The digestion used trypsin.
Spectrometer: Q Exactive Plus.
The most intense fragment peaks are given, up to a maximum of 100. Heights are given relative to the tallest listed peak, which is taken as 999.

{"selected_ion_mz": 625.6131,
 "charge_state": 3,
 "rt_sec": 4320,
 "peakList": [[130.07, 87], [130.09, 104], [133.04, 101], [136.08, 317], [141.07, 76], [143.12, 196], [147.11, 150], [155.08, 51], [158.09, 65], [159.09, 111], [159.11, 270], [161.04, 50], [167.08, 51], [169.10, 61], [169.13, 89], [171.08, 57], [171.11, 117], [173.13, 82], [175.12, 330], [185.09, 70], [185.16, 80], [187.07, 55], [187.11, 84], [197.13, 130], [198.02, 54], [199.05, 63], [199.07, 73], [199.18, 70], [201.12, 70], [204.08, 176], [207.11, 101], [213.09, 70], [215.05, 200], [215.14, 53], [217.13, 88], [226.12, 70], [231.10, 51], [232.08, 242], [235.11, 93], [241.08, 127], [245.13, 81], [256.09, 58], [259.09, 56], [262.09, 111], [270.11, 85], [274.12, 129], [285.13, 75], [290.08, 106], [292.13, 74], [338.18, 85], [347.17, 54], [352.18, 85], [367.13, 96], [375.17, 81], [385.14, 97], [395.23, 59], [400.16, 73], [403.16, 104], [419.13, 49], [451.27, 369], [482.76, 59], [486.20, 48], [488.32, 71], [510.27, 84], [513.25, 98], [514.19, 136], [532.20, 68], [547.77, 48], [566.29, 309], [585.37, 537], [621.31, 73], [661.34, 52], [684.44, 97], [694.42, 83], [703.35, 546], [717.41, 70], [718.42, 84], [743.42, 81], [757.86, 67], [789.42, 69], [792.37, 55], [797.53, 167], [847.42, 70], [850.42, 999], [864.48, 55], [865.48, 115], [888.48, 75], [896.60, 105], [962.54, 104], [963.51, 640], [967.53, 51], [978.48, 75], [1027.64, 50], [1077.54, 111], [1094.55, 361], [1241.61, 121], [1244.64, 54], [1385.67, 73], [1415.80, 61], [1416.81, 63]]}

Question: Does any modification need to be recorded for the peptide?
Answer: Yes, the peptide is modified: carbamidomethylation on C2.

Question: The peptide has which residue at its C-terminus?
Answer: That is arginine (R).

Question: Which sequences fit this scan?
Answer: AC[Carbamidomethyl]EEGSFMIFHDLYR
Assignment confidence: very strong

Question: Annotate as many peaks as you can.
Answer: {"imm. C(cam)": 133.04, "imm. Y": 136.08, "y1-17": 158.09, "y1": 175.12, "a2": 204.08, "b2": 232.08, "GSF-18 internal": 274.12, "GSF internal": 292.13, "y2": 338.18, "y5^2": 352.18, "y3": 451.27, "IFHD internal": 513.25, "y8^2": 547.77, "y4": 566.29, "y9^2": 621.31, "y5": 703.35, "y12^2": 757.86, "y6": 850.42, "y7": 963.51, "y8": 1094.55, "y9": 1241.61, "y11": 1385.67}